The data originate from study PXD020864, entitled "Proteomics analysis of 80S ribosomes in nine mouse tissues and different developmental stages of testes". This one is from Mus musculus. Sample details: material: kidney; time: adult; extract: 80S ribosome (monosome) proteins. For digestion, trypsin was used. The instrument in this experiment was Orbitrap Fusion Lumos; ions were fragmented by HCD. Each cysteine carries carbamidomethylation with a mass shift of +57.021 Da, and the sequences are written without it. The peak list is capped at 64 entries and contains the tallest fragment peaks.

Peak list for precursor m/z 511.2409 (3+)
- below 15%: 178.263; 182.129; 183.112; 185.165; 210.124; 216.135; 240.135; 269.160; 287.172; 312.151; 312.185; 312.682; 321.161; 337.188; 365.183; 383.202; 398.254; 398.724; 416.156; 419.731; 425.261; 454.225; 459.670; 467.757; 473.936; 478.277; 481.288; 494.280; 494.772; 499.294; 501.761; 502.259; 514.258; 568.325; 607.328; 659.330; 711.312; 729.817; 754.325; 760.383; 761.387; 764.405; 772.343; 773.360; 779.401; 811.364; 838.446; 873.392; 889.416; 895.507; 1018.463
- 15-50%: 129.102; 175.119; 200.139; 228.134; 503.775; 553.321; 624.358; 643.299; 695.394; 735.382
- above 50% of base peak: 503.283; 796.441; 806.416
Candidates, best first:
  RQLTCTEEMAHR	90%
PTMs: only the fixed ones
Formula: C60H102N22O21S2
Calculated monoisotopic mass: 1530.7031 Da
Precursor mass error: -1.5 ppm
Explained intensity: 13%
From protein: Na(+)/H(+) exchange regulatory cofactor NHE-RF2 (Nherf2, Q9JHL1)
Taxon: Mus musculus
Order not shown by the fragments: R1-L3, M9-H11
Matched peaks:
175.119 → y1
514.258 → y4
643.299 → y5
772.343 → y6
873.392 → y7
398.254 → b3
499.294 → b4
659.330 → b5
760.383 → b6
889.416 → b7
1018.463 → b8
754.325 → y6-H2O
481.288 → b4-H2O
321.161 → b5-H2O(2+)